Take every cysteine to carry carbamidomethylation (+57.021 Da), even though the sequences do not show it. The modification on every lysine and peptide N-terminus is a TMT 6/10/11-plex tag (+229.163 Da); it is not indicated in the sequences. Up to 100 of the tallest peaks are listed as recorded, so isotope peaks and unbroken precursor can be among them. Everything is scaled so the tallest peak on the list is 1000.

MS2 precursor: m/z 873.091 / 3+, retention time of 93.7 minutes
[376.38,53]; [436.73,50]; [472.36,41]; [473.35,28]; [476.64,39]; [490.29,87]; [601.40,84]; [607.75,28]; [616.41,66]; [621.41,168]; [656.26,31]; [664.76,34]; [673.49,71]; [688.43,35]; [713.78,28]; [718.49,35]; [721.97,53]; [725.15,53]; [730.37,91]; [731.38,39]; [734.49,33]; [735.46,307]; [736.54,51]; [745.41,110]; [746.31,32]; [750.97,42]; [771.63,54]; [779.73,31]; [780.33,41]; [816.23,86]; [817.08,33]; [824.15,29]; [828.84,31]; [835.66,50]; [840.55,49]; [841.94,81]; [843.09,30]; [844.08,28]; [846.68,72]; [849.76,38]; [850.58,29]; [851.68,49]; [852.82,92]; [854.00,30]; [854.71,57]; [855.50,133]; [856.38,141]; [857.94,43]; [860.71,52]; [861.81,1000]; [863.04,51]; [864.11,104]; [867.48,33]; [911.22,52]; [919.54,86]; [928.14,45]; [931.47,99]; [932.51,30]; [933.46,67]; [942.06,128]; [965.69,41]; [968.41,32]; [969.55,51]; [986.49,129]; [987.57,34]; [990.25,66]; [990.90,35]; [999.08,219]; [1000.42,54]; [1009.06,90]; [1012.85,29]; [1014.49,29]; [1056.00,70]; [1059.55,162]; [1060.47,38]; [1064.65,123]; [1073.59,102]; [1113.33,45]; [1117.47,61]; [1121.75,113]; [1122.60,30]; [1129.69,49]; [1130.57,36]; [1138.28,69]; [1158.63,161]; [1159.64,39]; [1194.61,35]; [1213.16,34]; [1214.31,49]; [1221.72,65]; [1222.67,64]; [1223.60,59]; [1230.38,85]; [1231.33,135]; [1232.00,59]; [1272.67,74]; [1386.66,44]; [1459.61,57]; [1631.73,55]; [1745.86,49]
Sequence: LEESGWQVNNNMNHNMNK
Confidence in the match: 0.99
Next best: none
Modifications: only the fixed ones
Backbone bonds with an ion: 16 of 17
Taxon: Homo sapiens
Measured neutral mass: 2616.251 Da
Residues the ladder does not order: L1-E2
Annotated peaks:
  735.46 y4
  999.08 b15^2
  621.41 y3
  1059.55 b7
  1158.63 b8
  855.50 y5-NH3
  986.49 y6
  942.06 b14^2
  1064.65 b16^2 or y16-H2O^2
  1121.75 b17^2
  745.41 b5
  1073.59 y16^2
  931.47 b6
  730.37 y10^2
  1009.06 y15^2
  490.29 y2
  816.23 b12^2
  601.40 b3
  1272.67 b9
  673.49 y9^2
  1117.47 y7
  1459.61 y10
  1631.73 b12
  376.38 y1
  736.54 y4 iso1
  436.73 y5^2
  1745.86 b13
  1386.66 b10
  750.97 b11^2
  1159.64 b8 iso1
  1060.47 b7 iso1
  688.43 b4
  987.57 y6 iso1
  746.31 b5 iso1
  932.51 b6 iso1

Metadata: Material from Homo sapiens was analysed. Proteins were subjected to digestion with trypsin. Note that the data were acquired on Orbitrap Fusion Lumos with CID fragmentation. MS2 resolution: low (0.5 m/z tolerance).